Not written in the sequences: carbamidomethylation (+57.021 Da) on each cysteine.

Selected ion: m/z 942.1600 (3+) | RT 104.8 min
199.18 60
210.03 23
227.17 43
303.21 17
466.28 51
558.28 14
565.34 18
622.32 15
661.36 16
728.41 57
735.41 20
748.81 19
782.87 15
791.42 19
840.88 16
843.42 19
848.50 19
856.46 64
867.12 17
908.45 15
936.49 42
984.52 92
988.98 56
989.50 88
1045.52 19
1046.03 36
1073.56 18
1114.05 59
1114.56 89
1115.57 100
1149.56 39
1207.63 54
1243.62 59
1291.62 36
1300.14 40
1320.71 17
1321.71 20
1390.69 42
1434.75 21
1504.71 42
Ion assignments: y2 +KR = 303.21, y3 +Y = 466.28, y4 +V = 565.34, y5 +Y = 728.41, y6 +Q = 856.46, y7 +Q = 984.52, y8 +M = 1115.57, y8(2+) = 558.28, y9 +Q = 1243.62, y10 +F = 1390.69, y11 +N = 1504.71, y16(2+) = 988.98, y17(2+) +L = 1045.52, y18(2+) +H = 1114.05, y19(2+) +A = 1149.56, b2 +LL = 227.17, b7 = 735.41, b8 +L = 848.50, b12 = 1207.63, b13 +L = 1320.71, b14 +N = 1434.75, b15(2+) +F = 791.42, y14-NH3(2+) = 908.45, a2 = 199.18, precursor-NH3(3+) = 936.49, y17(2+) 13C = 1046.03, y18(2+) 13C = 1114.56, b13 13C = 1321.71
Likeliest peptide: LLATQAHLGSTNLNFQMQQYVYKR, 99%
Elemental formula: C126H198N36O36S
Monoisotopic mass: 2823.4490 Da
Matched intensity: 79%
Species: Caenorhabditis elegans

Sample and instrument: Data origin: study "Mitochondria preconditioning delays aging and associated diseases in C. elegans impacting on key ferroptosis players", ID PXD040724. Species sampled: Caenorhabditis elegans. Sample details: material: whole worms; extract: tryptic digest of worm lysate. Proteolytic enzyme: trypsin. Measurements were performed with Q Exactive as the instrument.